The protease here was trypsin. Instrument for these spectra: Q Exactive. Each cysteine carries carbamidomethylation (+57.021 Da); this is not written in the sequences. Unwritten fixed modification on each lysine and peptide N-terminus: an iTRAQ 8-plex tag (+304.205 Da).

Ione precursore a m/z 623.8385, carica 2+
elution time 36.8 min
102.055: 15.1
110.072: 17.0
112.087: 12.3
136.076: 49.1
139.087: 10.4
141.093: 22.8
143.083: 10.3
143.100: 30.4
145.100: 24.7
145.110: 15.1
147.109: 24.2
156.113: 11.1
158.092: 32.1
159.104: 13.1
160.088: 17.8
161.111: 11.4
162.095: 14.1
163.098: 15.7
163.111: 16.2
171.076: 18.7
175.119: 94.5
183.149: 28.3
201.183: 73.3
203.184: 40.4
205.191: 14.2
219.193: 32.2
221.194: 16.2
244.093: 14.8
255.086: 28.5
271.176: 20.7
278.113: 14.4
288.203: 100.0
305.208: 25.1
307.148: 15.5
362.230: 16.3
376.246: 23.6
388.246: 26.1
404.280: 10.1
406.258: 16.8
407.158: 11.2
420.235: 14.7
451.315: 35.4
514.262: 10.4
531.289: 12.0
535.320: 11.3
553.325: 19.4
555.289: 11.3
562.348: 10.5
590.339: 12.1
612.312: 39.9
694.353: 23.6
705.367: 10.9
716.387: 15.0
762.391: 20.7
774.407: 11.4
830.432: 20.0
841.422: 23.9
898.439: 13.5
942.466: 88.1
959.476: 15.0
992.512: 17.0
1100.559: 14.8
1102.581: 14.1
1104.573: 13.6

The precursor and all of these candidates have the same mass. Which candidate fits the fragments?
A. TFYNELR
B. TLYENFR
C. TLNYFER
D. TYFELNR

Answer: A
The matched b and y ions number 10 for A, 3 for B, 3 for C and 5 for D.

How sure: 0.99
Peak annotations:
  102.055 immonium E
  112.087 immonium R-NH3
  136.076 immonium Y
  158.092 y1-NH3
  175.119 y1
  271.176 y2-NH3
  288.203 y2
  406.258 b1
  407.158 int YNE
  514.262 y4-NH3
  531.289 y4
  535.320 b2-H2O
  553.325 b2
  694.353 y5
  716.387 b3
  830.432 b4
  841.422 y6
  959.476 b5